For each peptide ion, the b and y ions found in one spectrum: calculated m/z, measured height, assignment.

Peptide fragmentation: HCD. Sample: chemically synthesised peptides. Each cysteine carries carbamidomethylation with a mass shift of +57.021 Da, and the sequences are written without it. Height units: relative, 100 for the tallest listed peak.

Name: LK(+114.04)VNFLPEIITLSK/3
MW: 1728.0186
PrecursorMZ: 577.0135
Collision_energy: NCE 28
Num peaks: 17
234.145 2 y2
347.229 1 y3
356.229 1 b2
358.708 4 b5(2+)
415.250 2 b6(2+)
448.277 6 y4
450.774 68 y8(2+)
455.298 2 b3
507.316 2 y9(2+)
561.361 7 y5
569.341 7 b4
674.445 10 y6
716.409 78 b5
803.487 8 y7
829.493 21 b6
900.540 100 y8
1055.588 1 b8

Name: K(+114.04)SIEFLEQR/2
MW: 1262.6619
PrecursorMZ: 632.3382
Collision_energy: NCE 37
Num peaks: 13
175.119 20 y1
273.156 4 y4(2+)
303.178 47 y2
330.177 12 b2
432.220 19 y3
443.261 9 b3
545.304 25 y4
572.304 3 b4
692.373 62 y5
719.372 2 b5
821.415 75 y6
934.499 82 y7
1021.531 100 y8

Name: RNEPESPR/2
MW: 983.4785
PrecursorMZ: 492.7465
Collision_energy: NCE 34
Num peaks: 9
175.119 50 y1
272.172 19 y2
359.204 62 y3
400.194 62 b3
585.299 100 y5
626.289 75 b5
713.321 69 b6
714.342 38 y6
828.385 44 y7

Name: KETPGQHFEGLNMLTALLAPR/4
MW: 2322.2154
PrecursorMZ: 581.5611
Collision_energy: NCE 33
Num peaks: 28
175.119 10 y1
228.650 1 y4(2+)
258.145 2 b2
272.172 12 y2
285.192 3 y5(2+)
343.209 39 y3
359.193 5 b3
371.235 2 y7(2+)
389.696 3 b7(2+)
456.293 75 y4
527.751 3 b9(2+)
556.262 21 b10(2+)
561.943 9 b15(3+)
569.377 40 y5
612.804 14 b11(2+)
640.414 31 y6
641.325 2 b6
669.826 100 b12(2+)
735.346 55 b13(2+)
741.462 50 y7
778.384 4 b7
791.888 10 b14(2+)
842.412 5 b15(2+)
854.546 3 y8
877.930 7 b16(2+)
925.453 1 b8
1111.517 1 b10
1224.601 1 b11